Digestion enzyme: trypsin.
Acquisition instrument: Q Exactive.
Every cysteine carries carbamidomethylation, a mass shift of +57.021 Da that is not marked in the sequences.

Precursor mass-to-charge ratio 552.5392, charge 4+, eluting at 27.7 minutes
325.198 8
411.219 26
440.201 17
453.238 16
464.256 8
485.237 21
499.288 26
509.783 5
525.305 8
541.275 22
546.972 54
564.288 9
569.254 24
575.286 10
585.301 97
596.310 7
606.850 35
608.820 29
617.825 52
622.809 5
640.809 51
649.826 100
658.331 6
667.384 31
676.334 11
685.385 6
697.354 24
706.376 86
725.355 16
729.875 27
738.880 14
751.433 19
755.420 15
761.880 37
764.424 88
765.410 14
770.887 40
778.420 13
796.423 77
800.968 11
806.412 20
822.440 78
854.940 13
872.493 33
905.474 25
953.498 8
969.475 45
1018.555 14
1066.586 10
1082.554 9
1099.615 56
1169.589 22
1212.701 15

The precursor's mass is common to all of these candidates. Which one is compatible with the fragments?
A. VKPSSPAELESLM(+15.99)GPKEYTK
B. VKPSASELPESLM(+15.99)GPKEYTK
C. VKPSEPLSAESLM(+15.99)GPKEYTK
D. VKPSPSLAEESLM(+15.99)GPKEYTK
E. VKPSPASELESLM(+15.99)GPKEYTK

VKPSSPAELESLM(+15.99)GPKEYTK, choice A. Tally of matched b and y ions: 15 for A, 9 for B, 10 for C, 10 for D and 12 for E.

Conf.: 99%
Annotation:
ion	m/z
y3	411.219
y8^2+	485.237
b5	499.288
y10^2+	585.301
y11-CH4SO^2+	617.825
y11-H2O^2+	640.809
y11^2+	649.826
b7	667.384
y12-H2O^2+	697.354
y13-CH4SO^2+	738.880
b15-NH3^2+	761.880
y6	765.410
y13^2+	770.887
b8-H2O	778.420
b8	796.423
y14^2+	806.412
y7	822.440
y15^2+	854.940
y8-CH4SO	905.474
y8	969.475
y9-CH4SO	1018.555
y9	1082.554
y10	1169.589